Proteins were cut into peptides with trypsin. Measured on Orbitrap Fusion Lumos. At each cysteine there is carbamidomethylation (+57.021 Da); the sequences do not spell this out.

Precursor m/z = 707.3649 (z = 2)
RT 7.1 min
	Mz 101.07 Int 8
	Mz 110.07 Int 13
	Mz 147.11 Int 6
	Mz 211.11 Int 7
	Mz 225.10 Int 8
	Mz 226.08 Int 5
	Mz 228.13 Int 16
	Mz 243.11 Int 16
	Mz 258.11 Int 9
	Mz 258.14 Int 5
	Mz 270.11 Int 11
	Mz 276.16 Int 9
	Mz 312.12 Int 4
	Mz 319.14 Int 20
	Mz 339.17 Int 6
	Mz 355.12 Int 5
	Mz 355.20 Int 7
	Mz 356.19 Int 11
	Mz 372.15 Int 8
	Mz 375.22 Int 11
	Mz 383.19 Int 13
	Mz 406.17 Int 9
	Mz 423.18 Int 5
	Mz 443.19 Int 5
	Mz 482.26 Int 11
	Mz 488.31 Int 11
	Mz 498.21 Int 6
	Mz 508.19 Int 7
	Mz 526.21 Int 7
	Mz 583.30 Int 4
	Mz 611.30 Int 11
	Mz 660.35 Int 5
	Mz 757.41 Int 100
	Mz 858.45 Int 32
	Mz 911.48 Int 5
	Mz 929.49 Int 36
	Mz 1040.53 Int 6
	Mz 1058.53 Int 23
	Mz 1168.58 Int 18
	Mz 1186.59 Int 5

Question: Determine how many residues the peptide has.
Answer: 13 residues.

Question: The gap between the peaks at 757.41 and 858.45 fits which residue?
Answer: The gap amounts to 101.04; the matching residue is threonine (T) at residue mass 101.05.

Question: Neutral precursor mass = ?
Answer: The m/z less the proton mass (1.00728), all multiplied by 2, is 1412.715 Da.

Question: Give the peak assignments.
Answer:
147.11  y1 +K
276.16  y2 +E
375.22  y3 +V
488.31  y4 +I
660.35  y6 +GD
757.41  y7 +P
858.45  y8 +T
929.49  y9 +A
1058.53  y10 +E
1186.59  y11 +Q
228.13  b2 +IN
356.19  b3 +Q
258.14  y2-H2O
911.48  y9-H2O
1040.53  y10-H2O
1168.58  y11-H2O
211.11  b2-NH3
339.17  b3-NH3
243.11  internal NQ
258.11  internal QE
270.11  internal PGD
372.15  internal NQE
383.19  internal PGDI
443.19  internal NQEA
482.26  internal PGDIV
611.30  internal PGDIVE
101.07  imm(Q)

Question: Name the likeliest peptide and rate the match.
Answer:
#1 INQEATPGDIVEK, probability 99%

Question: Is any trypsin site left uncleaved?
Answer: Missed sites: 0.

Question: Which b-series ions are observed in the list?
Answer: b2 and b3.